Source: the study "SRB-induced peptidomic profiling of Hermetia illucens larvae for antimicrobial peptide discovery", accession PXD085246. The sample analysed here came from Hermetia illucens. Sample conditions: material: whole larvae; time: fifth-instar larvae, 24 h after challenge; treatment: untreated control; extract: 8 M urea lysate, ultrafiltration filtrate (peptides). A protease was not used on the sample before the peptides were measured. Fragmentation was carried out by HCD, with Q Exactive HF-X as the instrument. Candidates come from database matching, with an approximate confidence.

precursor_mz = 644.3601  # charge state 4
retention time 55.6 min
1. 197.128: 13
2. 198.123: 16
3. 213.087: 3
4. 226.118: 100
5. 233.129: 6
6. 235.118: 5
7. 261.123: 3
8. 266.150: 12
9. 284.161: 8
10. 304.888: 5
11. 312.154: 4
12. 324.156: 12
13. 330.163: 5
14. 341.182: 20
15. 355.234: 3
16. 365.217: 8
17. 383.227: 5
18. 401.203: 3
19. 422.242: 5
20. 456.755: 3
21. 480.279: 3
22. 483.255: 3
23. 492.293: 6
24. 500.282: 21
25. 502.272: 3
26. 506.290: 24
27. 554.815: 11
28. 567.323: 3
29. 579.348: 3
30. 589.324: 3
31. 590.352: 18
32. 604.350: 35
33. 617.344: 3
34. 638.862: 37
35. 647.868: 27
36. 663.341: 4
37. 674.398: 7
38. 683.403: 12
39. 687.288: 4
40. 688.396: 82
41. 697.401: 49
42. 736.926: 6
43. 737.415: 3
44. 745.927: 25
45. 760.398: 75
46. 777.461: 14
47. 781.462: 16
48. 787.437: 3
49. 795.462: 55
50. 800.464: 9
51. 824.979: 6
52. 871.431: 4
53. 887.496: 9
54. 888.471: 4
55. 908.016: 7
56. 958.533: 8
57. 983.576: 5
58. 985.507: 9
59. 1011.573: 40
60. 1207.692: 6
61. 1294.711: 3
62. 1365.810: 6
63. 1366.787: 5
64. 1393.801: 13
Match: VPVDRPIPHPVSVPVPQPYPVER (high)
Modified residues: none; Elemental formula: C120H188N32O31; Calculated mass: 2573.4118 Da; Precursor mass error: -0.2 ppm; Intensity explained: 80%; Backbone bonds with an ion: 13 of 22; Protein match: Uncharacterized protein (HERILL_LOCUS8684, A0A7R8URU7); Organism: Hermetia illucens; Neutral mass: 2573.411 Da
Interpreted peaks: b(2)+ = 197.13; int. PQ-CO = 198.12; int. PQ = 226.12; int. PY-CO = 233.13; int. PH = 235.12; int. PY = 261.12; int. PVS-H2O = 266.15; int. PVS = 284.16; int. PVD = 312.15; int. PVSV = 383.23; int. PVPQ = 422.24; int. PVSVP = 480.28; y(4)-NH3+ = 483.26; y(4)+ = 500.28; b(9)++ = 506.29; b(10)++ = 554.82; b(5)+ = 567.32; int. PVSVPV = 579.35; b(11)++ = 604.35; int. PHPVSV = 617.34; b(12)-H2O++ = 638.86; b(12)++ = 647.87; y(5)+ = 663.34; b(13)-H2O++ = 688.40; b(13)++ = 697.40; b(14)-H2O++ = 736.93; b(14)-NH3++ = 737.42; b(14)++ = 745.93; y(6)+ = 760.40; b(7)+ = 777.46; b(15)++ = 795.46; y(7)-NH3+ = 871.43; b(17)++ = 908.02; a(9)+ = 983.58; y(8)+ = 985.51; b(9)+ = 1011.57; b(11)+ = 1207.69; b(13)+ = 1393.80